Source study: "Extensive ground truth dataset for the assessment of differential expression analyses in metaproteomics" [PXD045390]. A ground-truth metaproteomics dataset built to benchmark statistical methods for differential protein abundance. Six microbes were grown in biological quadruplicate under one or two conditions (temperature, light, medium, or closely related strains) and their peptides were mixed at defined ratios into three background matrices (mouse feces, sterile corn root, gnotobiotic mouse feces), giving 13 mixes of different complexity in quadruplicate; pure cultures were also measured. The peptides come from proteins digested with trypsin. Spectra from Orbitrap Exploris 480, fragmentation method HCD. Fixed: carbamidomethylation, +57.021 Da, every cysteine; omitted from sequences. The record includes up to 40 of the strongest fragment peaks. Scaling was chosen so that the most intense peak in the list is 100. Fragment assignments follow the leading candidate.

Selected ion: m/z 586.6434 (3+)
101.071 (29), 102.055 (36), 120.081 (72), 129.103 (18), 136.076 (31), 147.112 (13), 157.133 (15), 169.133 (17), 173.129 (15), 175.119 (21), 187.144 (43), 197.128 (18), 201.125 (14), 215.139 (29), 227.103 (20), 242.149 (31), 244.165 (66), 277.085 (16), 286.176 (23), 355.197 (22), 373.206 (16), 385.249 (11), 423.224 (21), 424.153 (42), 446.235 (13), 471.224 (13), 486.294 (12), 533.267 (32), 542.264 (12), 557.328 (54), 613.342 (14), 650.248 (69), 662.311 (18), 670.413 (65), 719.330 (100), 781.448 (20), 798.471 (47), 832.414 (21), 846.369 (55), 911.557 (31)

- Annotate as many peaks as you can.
  175.12 → y1 +R
446.24 → y4 +GVD
533.27 → y5 +S
662.31 → y6 +E
719.33 → y7 +G
832.41 → y8 +L
215.14 → b2 +TL
286.18 → b3 +A
613.34 → b6 +VPM
197.13 → b2-H2O
187.14 → a2
242.15 → internal ALG
471.22 → internal PMIE
542.26 → internal PMIEA
102.06 → immonium E

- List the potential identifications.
  TLAVPMIEALGESGVDR (almost certain)
Probable second peptide in the scan: M[Oxidation]EFPEPVIQIAIEPK, charge 3, m/z 586.31; its peaks: y1 147.11, y2 244.17, b2 277.09, y3 373.21, b3 424.15, y4 486.29, y5 557.33, b5 650.25, y6 670.41, y7 798.47, b7 846.37, y8 911.56